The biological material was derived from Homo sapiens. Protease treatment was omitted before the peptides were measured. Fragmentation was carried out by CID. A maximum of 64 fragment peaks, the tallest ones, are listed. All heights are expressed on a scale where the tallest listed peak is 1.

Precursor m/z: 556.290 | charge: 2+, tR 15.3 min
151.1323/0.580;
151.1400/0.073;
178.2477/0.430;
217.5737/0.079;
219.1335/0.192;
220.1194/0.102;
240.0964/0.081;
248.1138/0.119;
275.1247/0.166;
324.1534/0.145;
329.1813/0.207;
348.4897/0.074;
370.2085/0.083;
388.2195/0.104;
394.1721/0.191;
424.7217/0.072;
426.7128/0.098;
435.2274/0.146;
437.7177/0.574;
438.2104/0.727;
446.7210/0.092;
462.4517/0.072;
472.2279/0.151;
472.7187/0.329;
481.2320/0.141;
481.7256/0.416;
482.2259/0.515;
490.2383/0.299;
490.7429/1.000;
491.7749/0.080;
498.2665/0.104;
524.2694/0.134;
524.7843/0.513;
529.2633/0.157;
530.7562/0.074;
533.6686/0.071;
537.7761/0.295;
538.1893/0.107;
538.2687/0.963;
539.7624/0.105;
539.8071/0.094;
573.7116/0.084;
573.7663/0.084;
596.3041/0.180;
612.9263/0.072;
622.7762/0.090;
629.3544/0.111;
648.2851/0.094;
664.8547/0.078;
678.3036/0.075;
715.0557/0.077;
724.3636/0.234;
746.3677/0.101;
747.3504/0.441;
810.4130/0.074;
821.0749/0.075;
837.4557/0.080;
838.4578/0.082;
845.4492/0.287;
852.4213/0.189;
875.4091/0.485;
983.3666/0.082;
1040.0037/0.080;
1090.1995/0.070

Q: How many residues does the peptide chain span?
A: 9 residues in total.

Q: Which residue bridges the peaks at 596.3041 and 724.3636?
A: They sit 128.0595 apart, and that matches glutamine (Q) (residue mass 128.0586).

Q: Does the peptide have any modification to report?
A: No, none to report.

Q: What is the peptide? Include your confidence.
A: HHHALQQQL [firm, 99%]

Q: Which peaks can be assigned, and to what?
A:
275.1247 b2
370.2085 y3-H2O
388.2195 y3
394.1721 b3-H2O
426.7128 b7²⁺
482.2259 b8-NH3²⁺
490.7429 b8²⁺
498.2665 y4-H2O
596.3041 b5
629.3544 y5
724.3636 b6
837.4557 y7
838.4578 y7 isotope
852.4213 b7

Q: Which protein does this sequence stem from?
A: AT-rich interactive domain-containing protein 1B (ARID1B, Q8NFD5), residues 185 to 193.

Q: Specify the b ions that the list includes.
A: b2, b5, b6, b7 and b8.

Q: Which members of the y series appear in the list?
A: y3, y5 and y7.